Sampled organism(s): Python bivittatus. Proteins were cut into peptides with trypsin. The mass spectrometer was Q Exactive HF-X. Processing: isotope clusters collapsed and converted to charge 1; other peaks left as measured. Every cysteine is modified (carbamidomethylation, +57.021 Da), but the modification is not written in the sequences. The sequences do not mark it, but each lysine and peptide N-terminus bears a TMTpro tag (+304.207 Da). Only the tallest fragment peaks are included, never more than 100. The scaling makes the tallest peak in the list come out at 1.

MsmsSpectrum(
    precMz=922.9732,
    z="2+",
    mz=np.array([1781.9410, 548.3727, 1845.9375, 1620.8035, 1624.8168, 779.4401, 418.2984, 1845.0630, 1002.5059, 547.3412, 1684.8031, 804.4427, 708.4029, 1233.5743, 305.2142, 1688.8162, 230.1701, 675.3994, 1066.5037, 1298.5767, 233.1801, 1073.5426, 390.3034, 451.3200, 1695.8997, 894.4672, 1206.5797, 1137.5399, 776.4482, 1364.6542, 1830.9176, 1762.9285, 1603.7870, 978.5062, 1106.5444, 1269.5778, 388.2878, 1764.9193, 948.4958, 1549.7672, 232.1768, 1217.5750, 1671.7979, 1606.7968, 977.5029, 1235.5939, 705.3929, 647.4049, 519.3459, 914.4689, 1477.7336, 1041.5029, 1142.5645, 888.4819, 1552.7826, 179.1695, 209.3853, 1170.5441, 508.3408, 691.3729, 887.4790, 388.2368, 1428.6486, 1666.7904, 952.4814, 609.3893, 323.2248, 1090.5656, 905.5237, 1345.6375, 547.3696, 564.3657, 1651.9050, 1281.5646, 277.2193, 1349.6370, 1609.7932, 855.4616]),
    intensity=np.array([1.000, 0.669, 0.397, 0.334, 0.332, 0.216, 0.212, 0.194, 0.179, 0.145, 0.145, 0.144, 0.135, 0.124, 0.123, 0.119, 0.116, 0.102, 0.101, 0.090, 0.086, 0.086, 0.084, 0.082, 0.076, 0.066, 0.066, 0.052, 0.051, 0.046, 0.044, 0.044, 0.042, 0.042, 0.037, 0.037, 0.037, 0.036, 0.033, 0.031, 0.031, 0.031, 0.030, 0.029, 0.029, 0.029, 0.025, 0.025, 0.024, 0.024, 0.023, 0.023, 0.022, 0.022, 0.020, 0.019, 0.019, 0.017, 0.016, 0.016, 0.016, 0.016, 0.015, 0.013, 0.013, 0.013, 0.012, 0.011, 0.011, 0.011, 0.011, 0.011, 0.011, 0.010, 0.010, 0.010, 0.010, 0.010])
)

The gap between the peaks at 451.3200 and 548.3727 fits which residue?
Observed 97.0527, residue mass 97.0528, matched to proline (P).

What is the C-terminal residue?
Lysine (K).

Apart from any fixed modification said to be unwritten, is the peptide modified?
Yes, the peptide is modified: oxidation on M5.

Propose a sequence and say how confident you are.
LEQEM[Oxidation]DACPK
Estimated confidence: confident, 99%
Other contenders: none found

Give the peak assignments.
m/z 305.2142: whole tag
m/z 390.3034: a1
m/z 418.2984: b1
m/z 451.3200: y1
m/z 519.3459: a2
m/z 547.3412: b2
m/z 548.3727: y2
m/z 647.4049: a3
m/z 675.3994: b3
m/z 691.3729: y3-NH3
m/z 708.4029: y3
m/z 776.4482: a4
m/z 779.4401: y4
m/z 804.4427: b4
m/z 887.4790: b5-CH4SO
m/z 894.4672: y5
m/z 977.5029: y6-CH4SO
m/z 1002.5059: b6-CH4SO
m/z 1041.5029: y6
m/z 1066.5037: b6
m/z 1073.5426: b7-CH4SO
m/z 1106.5444: y7-CH4SO
m/z 1137.5399: b7
m/z 1170.5441: y7
m/z 1233.5743: b8-CH4SO

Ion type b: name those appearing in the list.
b1, b2, b3, b4, b6 and b7.

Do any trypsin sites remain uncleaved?
None.

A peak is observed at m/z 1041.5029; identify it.
m/z: 1041.5029 | Ion: y6 | Description: the last 6 residues (MDACPK), charge 1+